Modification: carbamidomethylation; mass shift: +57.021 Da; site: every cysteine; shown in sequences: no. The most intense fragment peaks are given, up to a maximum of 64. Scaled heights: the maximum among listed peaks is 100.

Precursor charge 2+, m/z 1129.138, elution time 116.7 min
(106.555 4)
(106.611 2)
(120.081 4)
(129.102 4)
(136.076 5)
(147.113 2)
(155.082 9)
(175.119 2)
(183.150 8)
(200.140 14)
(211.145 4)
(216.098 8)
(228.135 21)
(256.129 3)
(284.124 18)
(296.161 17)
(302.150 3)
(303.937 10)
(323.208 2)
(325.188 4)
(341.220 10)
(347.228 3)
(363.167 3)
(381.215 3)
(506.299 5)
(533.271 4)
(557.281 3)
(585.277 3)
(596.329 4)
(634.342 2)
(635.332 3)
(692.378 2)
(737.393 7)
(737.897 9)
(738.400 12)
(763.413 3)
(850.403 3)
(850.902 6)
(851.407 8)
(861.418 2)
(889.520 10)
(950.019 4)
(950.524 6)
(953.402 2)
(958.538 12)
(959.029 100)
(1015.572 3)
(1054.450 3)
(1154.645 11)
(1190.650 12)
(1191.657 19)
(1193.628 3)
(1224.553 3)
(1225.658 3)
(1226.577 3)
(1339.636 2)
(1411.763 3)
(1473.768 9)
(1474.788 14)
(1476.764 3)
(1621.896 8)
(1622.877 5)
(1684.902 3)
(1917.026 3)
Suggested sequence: NILPPTPIWAPVPNLSAELSK (confidence 0.99)
Modified residues: none | Molecular formula: C106H169N25O29 | Calculated mass: 2256.2518 Da | Explained intensity: 48% | Backbone bonds with an ion: 8 of 20 | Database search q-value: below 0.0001 | Observed mass: 2256.261 Da
Peak labels: 959.029 (y18++), 228.135 (b2), 296.161 (internal-PPT), 200.140 (a2), 1154.645 (y11), 341.220 (b3), 183.150 (internal-LP-CO), 1621.896 (y15), 950.524 (y18-NH3++), 506.299 (internal-PPTPI), 129.102 (y1-H2O), 211.145 (internal-LP), 325.188 (internal-PNL), 950.019 (y18-H2O++), 1015.572 (y19++), 1411.763 (y13), 347.228 (y3), 147.113 (y1), 634.342 (y6), 323.208 (b3-H2O), 692.378 (internal-PPTPIW)

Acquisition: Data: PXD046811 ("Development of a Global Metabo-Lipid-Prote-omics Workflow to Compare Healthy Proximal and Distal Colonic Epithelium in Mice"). Taxonomy: Mus musculus. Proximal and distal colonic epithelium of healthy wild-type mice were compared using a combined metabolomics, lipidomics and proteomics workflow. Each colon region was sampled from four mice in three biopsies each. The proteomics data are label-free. Digestion was done with trypsin. Fragment spectra were generated by HCD and measured on Q Exactive HF-X.